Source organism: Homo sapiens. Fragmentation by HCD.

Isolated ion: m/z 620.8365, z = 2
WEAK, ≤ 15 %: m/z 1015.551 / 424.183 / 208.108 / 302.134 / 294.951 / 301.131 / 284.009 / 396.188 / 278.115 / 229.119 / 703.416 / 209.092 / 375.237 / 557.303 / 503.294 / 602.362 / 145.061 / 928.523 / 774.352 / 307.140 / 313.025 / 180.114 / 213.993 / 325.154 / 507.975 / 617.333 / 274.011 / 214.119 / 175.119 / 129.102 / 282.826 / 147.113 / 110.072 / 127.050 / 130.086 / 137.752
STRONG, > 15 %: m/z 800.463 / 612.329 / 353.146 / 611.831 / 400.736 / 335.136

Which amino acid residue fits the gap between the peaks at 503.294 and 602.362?
The peaks are 99.068 apart, matching valine (V) with residue mass 99.068.

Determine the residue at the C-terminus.
Arginine, R.

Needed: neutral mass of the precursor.
Taking the proton mass 1.00728 off the m/z and then multiplying by 2 gives 1239.658 Da.

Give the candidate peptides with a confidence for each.
QPSGAPTVQVTR
How sure: near certain, 99%

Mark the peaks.
y1 = 175.12, y3 = 375.24, y4 = 503.29, y5 = 602.36, y6 = 703.42, y7 = 800.46, y7++ = 400.74, y9 = 928.52, y10 = 1015.55, b2-H2O = 208.11, b2-NH3 = 209.09, b4-NH3 = 353.15, b5-NH3 = 424.18, precursor-H2O++ = 611.83, precursor-NH3++ = 612.33, int(SG-H2O) = 127.05, int(SG) = 145.06

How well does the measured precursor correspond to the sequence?
With a calculated m/z of 620.8359, the error comes to +1.0 ppm.